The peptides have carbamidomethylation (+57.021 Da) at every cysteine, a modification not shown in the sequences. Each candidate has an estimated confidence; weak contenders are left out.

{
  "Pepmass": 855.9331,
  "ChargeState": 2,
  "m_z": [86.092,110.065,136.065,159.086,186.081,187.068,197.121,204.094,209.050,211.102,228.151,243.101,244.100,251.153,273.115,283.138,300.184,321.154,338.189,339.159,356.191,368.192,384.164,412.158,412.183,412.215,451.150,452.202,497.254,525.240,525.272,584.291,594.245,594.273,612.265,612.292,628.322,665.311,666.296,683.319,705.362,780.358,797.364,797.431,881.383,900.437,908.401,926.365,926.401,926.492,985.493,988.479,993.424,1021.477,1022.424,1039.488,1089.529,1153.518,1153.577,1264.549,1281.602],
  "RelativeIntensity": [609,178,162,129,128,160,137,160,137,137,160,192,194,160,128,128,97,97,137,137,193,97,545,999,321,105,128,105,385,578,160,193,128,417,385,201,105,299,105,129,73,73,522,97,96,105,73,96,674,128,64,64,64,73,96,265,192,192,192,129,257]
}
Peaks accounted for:
- y2, 204.094
- HL internal, 251.153
- INQ internal, 356.191
- a3, 384.164
- b3, 412.158
- a4, 497.254
- b4, 525.240
- b5-H2O, 594.273
- b6-H2O, 665.311
- b6-NH3, 666.296
- b6, 683.319
- b7, 797.364
- b8-H2O, 908.401
- b8, 926.401
- b9-H2O, 1021.477
- b9, 1039.488
- b10, 1153.518
- b11-NH3, 1264.549
- b11, 1281.602
Match: [Gln->pyro-Glu]-QYHLSANEINQIINA (almost certain)
PTMs: cyclisation to pyroglutamate on the N-terminus; Monoisotopic mass: 1709.8373 Da; Intensity explained: 49%; Backbone bonds with an ion: 9 of 14; Organism: Escherichia coli; Residues whose order the peaks leave open: Q1-H3, S5-A6, N14-A15

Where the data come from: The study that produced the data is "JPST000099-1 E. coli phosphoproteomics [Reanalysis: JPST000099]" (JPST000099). Origin (species): Escherichia coli. Recorded for this sample: extract: phosphopeptide enrichment. The protease used was trypsin. Analysis was carried out on TripleTOF 5600.